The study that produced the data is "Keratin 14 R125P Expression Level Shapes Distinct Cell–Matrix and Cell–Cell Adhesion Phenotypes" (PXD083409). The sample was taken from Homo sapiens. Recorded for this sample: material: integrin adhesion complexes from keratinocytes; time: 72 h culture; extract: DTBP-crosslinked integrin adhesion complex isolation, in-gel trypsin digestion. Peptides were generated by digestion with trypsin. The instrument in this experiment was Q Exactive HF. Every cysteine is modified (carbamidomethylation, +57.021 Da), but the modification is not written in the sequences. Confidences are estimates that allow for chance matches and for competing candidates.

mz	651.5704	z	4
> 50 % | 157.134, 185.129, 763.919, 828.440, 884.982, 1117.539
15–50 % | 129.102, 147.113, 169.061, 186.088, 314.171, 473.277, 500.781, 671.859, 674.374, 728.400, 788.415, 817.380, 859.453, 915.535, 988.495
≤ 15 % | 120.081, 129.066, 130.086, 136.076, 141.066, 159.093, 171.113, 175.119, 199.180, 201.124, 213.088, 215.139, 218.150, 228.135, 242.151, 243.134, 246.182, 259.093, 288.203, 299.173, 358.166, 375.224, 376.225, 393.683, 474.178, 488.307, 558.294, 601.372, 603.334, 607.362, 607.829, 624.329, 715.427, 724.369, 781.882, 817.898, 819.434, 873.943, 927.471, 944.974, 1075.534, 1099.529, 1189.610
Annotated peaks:
* 129.10 = y1-H2O+
* 147.11 = y1+
* 781.88 = y14++
* 873.94 = y16++
* 201.12 = y2-NH3+
* 624.33 = y11++
* 724.37 = y13++
* 130.09 = y1-NH3+
* 944.97 = y18++
* 218.15 = y2+
* 474.18 = b4+
Candidates, best first:
1. QCANLQAAIADAEQ(+0.98)RGEMALKDAK | 75%